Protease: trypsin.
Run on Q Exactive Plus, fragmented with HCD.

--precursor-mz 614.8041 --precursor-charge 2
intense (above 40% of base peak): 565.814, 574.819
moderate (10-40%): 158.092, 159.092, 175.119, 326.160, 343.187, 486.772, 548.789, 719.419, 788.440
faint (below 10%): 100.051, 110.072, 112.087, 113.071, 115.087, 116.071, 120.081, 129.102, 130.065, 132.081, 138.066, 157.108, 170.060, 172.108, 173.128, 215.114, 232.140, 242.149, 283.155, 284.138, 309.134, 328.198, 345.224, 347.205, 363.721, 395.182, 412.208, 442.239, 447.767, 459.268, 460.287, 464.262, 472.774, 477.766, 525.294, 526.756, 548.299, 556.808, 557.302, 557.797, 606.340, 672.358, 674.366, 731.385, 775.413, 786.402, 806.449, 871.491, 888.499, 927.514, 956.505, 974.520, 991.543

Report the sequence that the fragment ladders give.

Precursor m/z 614.8041 at 2+ works out to 1227.594 Da neutral mass.

y series | from C-terminus | start H2O + H+ (19.018):
y1 175.119: +156.101 = R
y2 232.140: +57.021 = G
y3 345.224: +113.084 = L/I
y4 459.268: +114.044 = N
y5 606.340: +147.072 = F
y6 719.419: +113.079 = L/I
Last y ion to MH+: 509.18 = an unread stretch

These singly charged ions give only part of the sequence: <gap 509.18>LFNLGR. L stands for leucine or isoleucine, which have the same mass.

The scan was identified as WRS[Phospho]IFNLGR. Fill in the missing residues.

Gap 509.18 -> WRS[Phospho] (509.179)
The whole peptide comes to 1227.591 Da, against 1227.594 measured.

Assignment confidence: firm, 99%
Identified fragments: 112.087 = Imm-R-17, 120.081 = Imm-F, 157.108 = y1-18, 158.092 = y1-17, 159.092 = Imm-W, 175.119 = y1, 215.114 = y2-17, 232.140 = y2, 326.160 = b2-17, 328.198 = y3-17, 343.187 = b2, 345.224 = y3, 412.208 = b3-98, 442.239 = y4-17, 459.268 = y4, 472.774 = y8-98^2, 525.294 = b4-98, 565.814 = precursor-98^2, 606.340 = y5, 672.358 = b5-98, 719.419 = y6, 786.402 = b6-98, 788.440 = y7-98, 956.505 = b8-98